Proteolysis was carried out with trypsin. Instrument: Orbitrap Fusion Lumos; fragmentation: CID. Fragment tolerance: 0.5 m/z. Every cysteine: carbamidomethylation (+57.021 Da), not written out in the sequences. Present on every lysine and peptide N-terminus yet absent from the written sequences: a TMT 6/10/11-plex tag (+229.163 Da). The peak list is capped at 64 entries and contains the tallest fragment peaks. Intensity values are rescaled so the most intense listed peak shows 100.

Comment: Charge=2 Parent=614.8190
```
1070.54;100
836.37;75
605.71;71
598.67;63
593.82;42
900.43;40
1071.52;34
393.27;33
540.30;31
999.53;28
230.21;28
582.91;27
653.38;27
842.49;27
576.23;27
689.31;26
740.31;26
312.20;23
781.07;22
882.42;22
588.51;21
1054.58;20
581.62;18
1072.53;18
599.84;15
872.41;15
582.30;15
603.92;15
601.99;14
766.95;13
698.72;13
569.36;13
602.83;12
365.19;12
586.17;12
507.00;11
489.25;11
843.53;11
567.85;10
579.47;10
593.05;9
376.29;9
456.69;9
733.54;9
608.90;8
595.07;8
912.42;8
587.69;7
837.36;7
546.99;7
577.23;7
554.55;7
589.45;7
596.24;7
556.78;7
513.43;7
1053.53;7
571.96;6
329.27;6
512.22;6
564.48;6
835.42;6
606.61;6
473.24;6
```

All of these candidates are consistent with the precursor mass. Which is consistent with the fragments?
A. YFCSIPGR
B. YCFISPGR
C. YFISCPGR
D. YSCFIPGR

YFISCPGR, labeled C. Ion matches (b and y): 7 for A, 5 for B, 11 for C and 6 for D.

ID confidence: firm
Fragment matches:
y3-NH3	312.20
y3	329.27
a1	365.19
b1	393.27
y4	489.25
a2	512.22
b2	540.30
y5	576.23
y5 13C	577.23
prec-H2O 2+	605.71
b3	653.38
y6	689.31
b4	740.31
y7	836.37
y7 13C	837.36
a5	872.41
b5-H2O	882.42
b5	900.43
b7	1054.58